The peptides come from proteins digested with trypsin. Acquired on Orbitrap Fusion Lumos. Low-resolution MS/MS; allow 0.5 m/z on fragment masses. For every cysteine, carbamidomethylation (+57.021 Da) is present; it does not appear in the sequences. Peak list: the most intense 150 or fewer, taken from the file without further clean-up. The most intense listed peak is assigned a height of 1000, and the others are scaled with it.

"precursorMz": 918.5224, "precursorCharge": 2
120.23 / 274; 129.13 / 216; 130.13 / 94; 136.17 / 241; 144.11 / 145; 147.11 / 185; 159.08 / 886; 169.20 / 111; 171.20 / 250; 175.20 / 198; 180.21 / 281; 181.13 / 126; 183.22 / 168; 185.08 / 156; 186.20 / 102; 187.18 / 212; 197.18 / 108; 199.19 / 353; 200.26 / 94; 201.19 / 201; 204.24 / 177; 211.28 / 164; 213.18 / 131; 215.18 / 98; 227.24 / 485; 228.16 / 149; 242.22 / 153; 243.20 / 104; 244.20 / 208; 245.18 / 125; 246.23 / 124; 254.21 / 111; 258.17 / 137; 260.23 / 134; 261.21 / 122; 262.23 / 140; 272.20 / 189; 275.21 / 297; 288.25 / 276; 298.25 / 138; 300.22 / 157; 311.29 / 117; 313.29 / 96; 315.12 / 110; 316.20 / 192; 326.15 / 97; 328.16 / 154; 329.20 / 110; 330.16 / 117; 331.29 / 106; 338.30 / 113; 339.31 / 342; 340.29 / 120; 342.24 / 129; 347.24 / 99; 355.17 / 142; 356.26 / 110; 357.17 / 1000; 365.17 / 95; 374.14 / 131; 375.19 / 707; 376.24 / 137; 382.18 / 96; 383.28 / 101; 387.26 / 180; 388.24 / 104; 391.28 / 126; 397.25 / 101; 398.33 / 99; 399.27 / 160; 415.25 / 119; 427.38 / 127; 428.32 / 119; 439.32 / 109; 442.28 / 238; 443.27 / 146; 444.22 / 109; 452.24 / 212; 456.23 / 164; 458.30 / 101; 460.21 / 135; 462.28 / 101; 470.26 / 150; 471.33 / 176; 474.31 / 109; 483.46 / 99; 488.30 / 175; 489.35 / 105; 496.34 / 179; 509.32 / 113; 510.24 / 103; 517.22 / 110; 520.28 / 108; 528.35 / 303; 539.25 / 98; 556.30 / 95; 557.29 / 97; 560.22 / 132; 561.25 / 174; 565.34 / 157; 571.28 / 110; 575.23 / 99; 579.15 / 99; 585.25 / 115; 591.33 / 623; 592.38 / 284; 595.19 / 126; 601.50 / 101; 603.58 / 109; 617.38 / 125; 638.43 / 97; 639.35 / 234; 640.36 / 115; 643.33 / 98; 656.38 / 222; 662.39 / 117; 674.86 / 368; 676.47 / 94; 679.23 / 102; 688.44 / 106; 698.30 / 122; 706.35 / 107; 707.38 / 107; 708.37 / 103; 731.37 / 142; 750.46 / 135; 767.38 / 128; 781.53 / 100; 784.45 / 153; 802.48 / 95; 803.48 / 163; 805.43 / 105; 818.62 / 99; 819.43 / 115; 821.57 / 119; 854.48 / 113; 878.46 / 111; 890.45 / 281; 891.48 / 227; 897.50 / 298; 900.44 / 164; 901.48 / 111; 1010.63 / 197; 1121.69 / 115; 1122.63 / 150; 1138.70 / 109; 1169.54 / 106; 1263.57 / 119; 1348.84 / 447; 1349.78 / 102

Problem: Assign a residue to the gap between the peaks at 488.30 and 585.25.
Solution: The residue matching the gap of 96.95 is proline (P), residue mass 97.05.

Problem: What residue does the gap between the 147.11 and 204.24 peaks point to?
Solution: Observed difference: 57.13. Matching residue: glycine (G). Residue mass: 57.02.

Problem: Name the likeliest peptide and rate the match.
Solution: STWLPLQLLQQGPVAGK
Conf.: 99%
Not ruled out: none in contention

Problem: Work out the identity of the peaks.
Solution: 147.11 -> y1 | 204.24 -> y2 | 275.21 -> y3 | 471.33 -> y5 | 528.35 -> y6 | 656.38 -> y7 | 784.45 -> y8 | 897.50 -> y9 | 1010.63 -> y10 | 1138.70 -> y11 | 1348.84 -> y13 | 674.86 -> y13++ | 375.19 -> b3 | 488.30 -> b4 | 585.25 -> b5 | 129.13 -> y1-H2O | 187.18 -> y2-NH3 | 258.17 -> y3-NH3 | 638.43 -> y7-H2O | 639.35 -> y7-NH3 | 1121.69 -> y11-NH3 | 171.20 -> b2-H2O | 357.17 -> b3-H2O | 470.26 -> b4-H2O | 347.24 -> a3 | 557.29 -> a5 | 159.08 -> W immonium | 376.24 -> b3 M+1 | 640.36 -> y7-NH3 M+1 | 1349.78 -> y13 M+1

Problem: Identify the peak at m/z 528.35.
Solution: m/z 528.35, ion y6, the last 6 residues (GPVAGK), charge 1+.

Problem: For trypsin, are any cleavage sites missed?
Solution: No site was missed.

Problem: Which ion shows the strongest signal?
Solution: The peak at m/z 357.17 is assigned to b3-H2O, which represents the first 3 residues (STW), charge 1+ after loss of water.